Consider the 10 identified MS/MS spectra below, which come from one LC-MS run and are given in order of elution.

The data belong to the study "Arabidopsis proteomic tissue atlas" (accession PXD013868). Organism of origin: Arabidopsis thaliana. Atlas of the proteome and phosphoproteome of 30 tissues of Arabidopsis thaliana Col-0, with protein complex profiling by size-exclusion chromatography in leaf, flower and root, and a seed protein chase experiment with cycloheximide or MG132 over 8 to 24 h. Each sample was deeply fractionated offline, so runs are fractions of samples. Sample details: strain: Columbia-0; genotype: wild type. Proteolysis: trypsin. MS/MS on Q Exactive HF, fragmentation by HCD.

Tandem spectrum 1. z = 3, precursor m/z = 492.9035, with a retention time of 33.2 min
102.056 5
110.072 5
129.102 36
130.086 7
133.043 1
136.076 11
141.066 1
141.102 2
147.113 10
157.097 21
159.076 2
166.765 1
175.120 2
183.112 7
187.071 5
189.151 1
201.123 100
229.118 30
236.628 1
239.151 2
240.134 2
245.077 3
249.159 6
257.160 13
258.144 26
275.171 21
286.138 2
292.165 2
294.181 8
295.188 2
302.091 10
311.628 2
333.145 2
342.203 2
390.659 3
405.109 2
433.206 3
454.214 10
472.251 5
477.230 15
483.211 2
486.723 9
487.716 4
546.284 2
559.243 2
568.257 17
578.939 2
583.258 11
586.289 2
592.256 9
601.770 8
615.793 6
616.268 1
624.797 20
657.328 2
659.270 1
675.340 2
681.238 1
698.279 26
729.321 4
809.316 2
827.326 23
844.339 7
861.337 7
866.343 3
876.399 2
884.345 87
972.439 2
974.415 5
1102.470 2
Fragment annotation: {"a2": 201.123, "y1-H2O": 129.102, "b2": 229.118, "y2-NH3": 258.144, "y7-NH3": 827.326, "y2": 275.171, "y10 2+": 624.797, "y9 2+": 568.257, "y4": 477.230, "y2-H2O": 257.160, "immonium Y": 136.076, "y1": 147.113, "y5": 592.256, "y8 2+": 486.723, "b10 2+": 601.770, "y1-NH3": 130.086, "y7": 844.339, "y10-H2O 2+": 615.793, "immonium H": 110.072, "y6": 729.321, "y8": 972.439, "int YK": 292.165, "b3": 342.203, "y9-H2O 2+": 559.243}
Plausible peptides:
1) DLLYKDHN[Deamidated]SDQK - 0.99
Theoretical neutral mass: 1475.6892 Da | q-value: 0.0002 | Neutral mass: 1475.689 Da

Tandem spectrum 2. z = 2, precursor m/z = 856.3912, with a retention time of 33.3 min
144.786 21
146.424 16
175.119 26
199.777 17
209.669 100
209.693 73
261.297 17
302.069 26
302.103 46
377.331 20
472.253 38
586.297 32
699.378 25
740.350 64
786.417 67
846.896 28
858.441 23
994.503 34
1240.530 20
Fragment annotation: {"y7": 786.417, "y4": 472.253, "y9": 994.503, "y5": 586.297, "y1": 175.119, "y6": 699.378}
Plausible peptides:
1) SGSPEEEHASINPAER selected as M+2 - 0.90
Theoretical neutral mass: 1708.7653 Da | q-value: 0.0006 | Neutral mass: 1710.768 Da (M+2 peak)

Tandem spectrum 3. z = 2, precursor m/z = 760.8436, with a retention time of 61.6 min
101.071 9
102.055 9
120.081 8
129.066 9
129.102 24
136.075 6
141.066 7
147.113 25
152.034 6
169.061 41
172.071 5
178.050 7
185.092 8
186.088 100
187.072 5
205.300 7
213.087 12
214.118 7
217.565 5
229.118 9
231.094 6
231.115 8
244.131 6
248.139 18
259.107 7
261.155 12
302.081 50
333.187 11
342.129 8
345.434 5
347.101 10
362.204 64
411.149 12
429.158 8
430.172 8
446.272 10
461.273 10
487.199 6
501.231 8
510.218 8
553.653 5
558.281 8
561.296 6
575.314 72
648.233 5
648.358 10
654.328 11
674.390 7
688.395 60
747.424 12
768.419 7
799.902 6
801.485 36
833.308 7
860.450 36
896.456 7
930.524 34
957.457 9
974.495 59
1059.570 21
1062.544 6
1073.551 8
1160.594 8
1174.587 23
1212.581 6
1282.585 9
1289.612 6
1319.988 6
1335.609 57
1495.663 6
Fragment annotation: {"y5": 575.314, "y3": 362.204, "y6": 688.395, "b2-H2O": 169.061, "y7": 801.485, "y8": 930.524, "y1": 147.113, "y1-H2O": 129.102, "y10": 1174.587, "y9": 1059.570, "y2": 261.155, "y4": 461.273, "b3": 347.101, "immonium E": 102.055, "y5-NH3": 558.281, "b7": 833.308, "y2-NH3": 244.131, "b2": 187.072}
Plausible peptides:
1) GQ[Deamidated]C[Carbamidomethyl]DEELINVTNK - 0.85
2) GQC[Carbamidomethyl]DEELINVTNK selected as M+1 - 0.05
Deamidation and a 13C precursor both add about 1 Da.
Theoretical neutral mass: 1519.6824 Da | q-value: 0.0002 | Neutral mass: 1519.673 Da

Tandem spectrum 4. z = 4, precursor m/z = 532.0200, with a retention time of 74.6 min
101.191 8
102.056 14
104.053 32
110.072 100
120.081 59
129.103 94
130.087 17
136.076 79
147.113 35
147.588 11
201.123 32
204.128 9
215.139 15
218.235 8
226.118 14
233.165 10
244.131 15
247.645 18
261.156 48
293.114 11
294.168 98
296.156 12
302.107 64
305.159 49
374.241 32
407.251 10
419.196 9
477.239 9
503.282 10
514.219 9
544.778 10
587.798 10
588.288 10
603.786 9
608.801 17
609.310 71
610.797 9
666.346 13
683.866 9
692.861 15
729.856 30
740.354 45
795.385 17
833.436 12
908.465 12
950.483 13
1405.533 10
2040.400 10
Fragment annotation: {"immonium H": 110.072, "b2": 294.168, "y1-H2O": 129.103, "immonium Y": 136.076, "b5": 609.310, "b5 2+": 305.159, "y2": 261.156, "b6": 740.354, "y1": 147.113, "int LS": 201.123, "immonium M": 104.053, "y3": 374.241, "b12 2+": 729.856, "b4 2+": 247.645, "y6": 795.385, "b10 2+": 608.801, "y1-NH3": 130.087, "y11 2+": 692.861, "y2-NH3": 244.131, "immonium E": 102.056, "b8": 950.483, "y5": 666.346, "y7": 908.465, "b5-H2O 2+": 296.156, "int EY": 293.114, "b2 2+": 147.588, "y4": 503.282, "b3": 407.251, "y9 2+": 587.798, "b3 2+": 204.128, "y11-H2O 2+": 683.866}
Plausible peptides:
1) RHLSDMPIHELEYELNK selected as M+1 - 0.99
Theoretical neutral mass: 2123.0470 Da | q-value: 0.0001 | Neutral mass: 2124.051 Da (M+1 peak)

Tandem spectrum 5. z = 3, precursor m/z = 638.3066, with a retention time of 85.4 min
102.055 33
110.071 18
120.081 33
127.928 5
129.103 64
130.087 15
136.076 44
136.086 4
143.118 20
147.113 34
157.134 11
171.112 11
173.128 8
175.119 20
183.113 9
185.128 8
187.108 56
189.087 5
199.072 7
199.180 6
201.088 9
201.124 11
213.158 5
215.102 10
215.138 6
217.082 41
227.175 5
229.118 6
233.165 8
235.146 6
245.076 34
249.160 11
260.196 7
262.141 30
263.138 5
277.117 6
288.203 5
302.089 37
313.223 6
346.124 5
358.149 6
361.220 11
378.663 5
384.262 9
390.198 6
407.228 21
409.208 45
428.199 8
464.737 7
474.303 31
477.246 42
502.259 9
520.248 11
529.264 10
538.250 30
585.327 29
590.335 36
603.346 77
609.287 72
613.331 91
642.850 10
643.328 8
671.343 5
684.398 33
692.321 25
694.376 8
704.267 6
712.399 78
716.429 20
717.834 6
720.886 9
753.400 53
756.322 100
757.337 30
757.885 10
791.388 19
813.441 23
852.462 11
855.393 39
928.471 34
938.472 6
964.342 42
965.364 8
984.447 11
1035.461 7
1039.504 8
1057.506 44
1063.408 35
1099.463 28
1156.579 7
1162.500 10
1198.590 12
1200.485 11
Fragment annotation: {"y6": 756.322, "b7": 613.331, "b8": 712.399, "y5": 609.287, "y1-H2O": 129.103, "y3": 409.208, "b11": 1057.506, "int TD": 217.082, "y7": 855.393, "int DE": 245.076, "b10": 928.471, "y1": 147.113, "immonium E": 102.055, "immonium F": 120.081, "y4": 538.250, "y2": 262.141, "y9": 1099.463, "y6-CH4SO": 692.321, "b9": 813.441, "b9 2+": 407.228, "y7-CH4SO": 791.388, "y1-NH3": 130.087, "y8": 984.447, "int AL-CO": 157.134, "int VT": 201.124, "y4-H2O": 520.248, "b11 2+": 529.264, "b2-NH3": 183.113, "b4": 384.262, "int AE": 201.088, "y7 2+": 428.199, "int AL": 185.128, "int VT-CO": 173.128, "b11-H2O": 1039.504, "b12": 1156.579, "int TD-H2O": 199.072, "y9-CH4SO": 1035.461, "b10 2+": 464.737, "int EV": 229.118, "b3": 313.223, "int EF": 277.117, "int TDE": 346.124, "int TD-CO": 189.087, "y6 2+": 378.663}
Plausible peptides:
1) KALADGGVTDEVM[Oxidation]AEFDK selected as M+1 - 0.99
Theoretical neutral mass: 1910.8932 Da | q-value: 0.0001 | Neutral mass: 1911.898 Da (M+1 peak)

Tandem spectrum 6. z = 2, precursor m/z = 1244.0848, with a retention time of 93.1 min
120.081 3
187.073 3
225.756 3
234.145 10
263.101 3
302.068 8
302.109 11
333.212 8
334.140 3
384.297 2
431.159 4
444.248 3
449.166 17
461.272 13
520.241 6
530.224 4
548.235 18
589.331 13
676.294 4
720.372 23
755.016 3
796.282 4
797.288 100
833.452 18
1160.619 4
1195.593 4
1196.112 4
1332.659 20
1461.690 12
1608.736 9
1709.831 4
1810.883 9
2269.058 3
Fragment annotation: {"y6": 720.372, "y12": 1332.659, "y7": 833.452, "b5": 548.235, "b4": 449.166, "y4": 461.272, "y5": 589.331, "y13": 1461.690, "y2": 234.145, "y16": 1810.883, "y3": 333.212, "a5": 520.241, "b5-H2O": 530.224, "y15": 1709.831, "b6": 676.294, "b4-H2O": 431.159, "y10": 1160.619, "y4-NH3": 444.248, "b2": 187.073, "int FD": 263.101, "immonium F": 120.081, "b3": 334.140}
Plausible peptides:
1) GEFDVQTTFEGDNNVLMQQVSK selected as M+1 - 0.99
Theoretical neutral mass: 2485.1431 Da | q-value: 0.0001 | Neutral mass: 2486.155 Da (M+1 peak)

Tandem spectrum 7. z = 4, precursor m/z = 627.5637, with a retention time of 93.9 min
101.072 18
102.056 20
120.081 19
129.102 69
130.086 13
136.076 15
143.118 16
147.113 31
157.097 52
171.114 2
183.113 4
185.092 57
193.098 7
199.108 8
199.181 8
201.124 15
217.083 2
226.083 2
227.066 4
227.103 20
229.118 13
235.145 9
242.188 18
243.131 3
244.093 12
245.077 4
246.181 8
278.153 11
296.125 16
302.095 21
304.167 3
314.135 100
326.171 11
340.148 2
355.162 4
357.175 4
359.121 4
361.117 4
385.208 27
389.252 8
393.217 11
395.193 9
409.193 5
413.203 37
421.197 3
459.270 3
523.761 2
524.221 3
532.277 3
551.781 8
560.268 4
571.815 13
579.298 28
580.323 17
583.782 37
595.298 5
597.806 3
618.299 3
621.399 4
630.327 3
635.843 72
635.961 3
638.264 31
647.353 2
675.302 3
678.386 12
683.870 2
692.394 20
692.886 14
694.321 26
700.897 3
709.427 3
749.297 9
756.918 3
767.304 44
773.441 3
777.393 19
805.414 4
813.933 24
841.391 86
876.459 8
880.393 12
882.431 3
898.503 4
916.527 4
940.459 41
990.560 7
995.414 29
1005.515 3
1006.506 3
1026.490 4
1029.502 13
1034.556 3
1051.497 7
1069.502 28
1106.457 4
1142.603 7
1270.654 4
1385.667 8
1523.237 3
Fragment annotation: {"b10 2+": 635.843, "y1-H2O": 129.102, "y6": 767.304, "y1": 147.113, "y5": 638.264, "y8": 995.414, "b13 2+": 813.933, "immonium E": 102.056, "b11 2+": 692.394, "immonium F": 120.081, "b2": 242.188, "immonium Q": 101.072, "y1-NH3": 130.086, "b9 2+": 571.815, "y7": 880.393, "y2": 278.153, "y6-H2O": 749.297, "b3": 389.252, "b9": 1142.603, "y3": 409.193, "y9-NH3": 1106.457, "b7-H2O": 898.503, "int IQD": 357.175, "b13-NH3 2+": 805.414, "int NDM": 361.117, "b7": 916.527, "int END": 359.121, "int PEQ": 355.162, "b10": 1270.654, "y4": 524.221, "b5": 647.353, "b11-NH3 2+": 683.870}
Plausible peptides:
1) IKFEELRPEQIQDLENDMMK selected as M+1 - 0.99
Theoretical neutral mass: 2505.2243 Da | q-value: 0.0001 | Neutral mass: 2506.226 Da (M+1 peak)

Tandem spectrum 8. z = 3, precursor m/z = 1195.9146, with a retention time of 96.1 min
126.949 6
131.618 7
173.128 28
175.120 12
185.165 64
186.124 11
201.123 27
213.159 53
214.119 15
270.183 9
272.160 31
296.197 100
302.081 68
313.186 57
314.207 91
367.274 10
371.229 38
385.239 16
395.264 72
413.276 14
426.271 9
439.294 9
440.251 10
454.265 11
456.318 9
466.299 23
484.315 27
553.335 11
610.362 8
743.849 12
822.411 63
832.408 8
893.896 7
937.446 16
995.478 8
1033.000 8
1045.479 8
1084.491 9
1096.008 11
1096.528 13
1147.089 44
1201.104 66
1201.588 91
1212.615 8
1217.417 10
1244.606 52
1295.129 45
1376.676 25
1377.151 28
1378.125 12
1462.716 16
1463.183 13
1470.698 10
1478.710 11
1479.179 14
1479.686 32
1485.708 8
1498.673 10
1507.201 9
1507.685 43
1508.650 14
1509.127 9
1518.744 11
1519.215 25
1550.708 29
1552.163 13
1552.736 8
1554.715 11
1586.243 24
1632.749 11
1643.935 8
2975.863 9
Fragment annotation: {"b3-H2O": 296.197, "b3": 314.207, "b4-H2O": 395.264, "y21 2+": 1201.104, "a2": 185.165, "y7": 822.411, "b2": 213.159, "y22 2+": 1244.606, "y23 2+": 1295.129, "int TVA": 272.160, "y28 2+": 1550.708, "int TV-CO": 173.128, "int TV": 201.123, "b5": 484.315, "y24 2+": 1376.676, "y29 2+": 1586.243, "b5-H2O": 466.299, "y8": 937.446, "b4": 413.276, "b11": 1096.528, "y1": 175.120, "y19 2+": 1096.008, "y14": 1632.749, "b6-H2O": 553.335, "y26 2+": 1478.710, "y27-NH3 2+": 1498.673, "a5": 456.318, "y27 2+": 1507.201, "y9": 1084.491, "b9": 832.408, "b7-H2O": 610.362, "y10": 1212.615, "b10": 995.478, "y13": 1485.708, "y18 2+": 1045.479}
Plausible peptides:
1) VITVASGGM[Oxidation]YTSPLTTDLQFSGEKFDGVEQYAR selected as M+2 - 0.99
Theoretical neutral mass: 3582.7188 Da | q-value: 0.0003 | Neutral mass: 3584.722 Da (M+2 peak)

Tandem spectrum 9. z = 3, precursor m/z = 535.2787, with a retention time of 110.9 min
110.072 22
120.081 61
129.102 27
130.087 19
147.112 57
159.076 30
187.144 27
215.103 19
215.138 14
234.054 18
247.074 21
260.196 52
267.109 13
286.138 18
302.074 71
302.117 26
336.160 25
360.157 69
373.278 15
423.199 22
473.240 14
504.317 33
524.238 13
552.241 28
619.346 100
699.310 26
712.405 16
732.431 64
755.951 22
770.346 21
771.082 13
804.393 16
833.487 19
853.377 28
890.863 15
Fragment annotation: {"y5": 619.346, "int LDM": 360.157, "y6": 732.431, "immonium F": 120.081, "y1": 147.112, "y2": 260.196, "y4": 504.317, "a2": 159.076, "b8-H2O": 853.377, "b5": 552.241, "y1-H2O": 129.102, "y3 2+": 187.144, "b6": 699.310, "b4": 423.199, "immonium H": 110.072, "b7": 770.346, "int DM": 247.074, "y7": 833.487, "y1-NH3": 130.087, "b3": 286.138, "y3": 373.278, "int LDML": 473.240, "int TL": 215.138, "int HE": 267.109}
Plausible peptides:
1) DAVHEFATLDMLLK selected as M+1 - 0.99
Theoretical neutral mass: 1601.8123 Da | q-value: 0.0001 | Source protein: Probable carboxylesterase 16 (CXE16, Q8LED9) | Neutral mass: 1602.814 Da (M+1 peak)

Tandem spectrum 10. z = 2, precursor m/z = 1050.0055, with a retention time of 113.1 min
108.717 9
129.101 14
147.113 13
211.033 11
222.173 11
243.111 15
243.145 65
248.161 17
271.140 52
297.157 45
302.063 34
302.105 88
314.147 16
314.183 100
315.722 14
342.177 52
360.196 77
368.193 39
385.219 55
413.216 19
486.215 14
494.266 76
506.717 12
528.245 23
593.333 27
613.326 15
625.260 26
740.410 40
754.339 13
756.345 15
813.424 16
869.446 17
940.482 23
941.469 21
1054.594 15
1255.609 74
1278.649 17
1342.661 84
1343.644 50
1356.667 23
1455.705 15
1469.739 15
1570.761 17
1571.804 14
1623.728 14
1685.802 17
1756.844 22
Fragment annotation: {"a5": 314.183, "y12": 1342.661, "y4": 494.266, "a4": 243.145, "a6": 385.219, "b4": 271.140, "b5": 342.177, "y6": 740.410, "y5": 593.333, "b8-H2O": 625.260, "b7": 528.245, "y8": 940.482, "y16": 1756.844, "b6": 413.216, "y2": 248.161, "y15": 1685.802, "y14": 1570.761, "y7": 869.446, "y1-H2O": 129.101, "y1": 147.113}
Plausible peptides:
1) GGGVAADDLSSDLAEFVM[Oxidation]VTK selected as M+1 - 0.99
Theoretical neutral mass: 2096.9936 Da | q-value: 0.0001 | Source protein: AIG1-type G domain-containing protein (AXX17_At4g11120, A0A178UU27) | Neutral mass: 2097.996 Da (M+1 peak)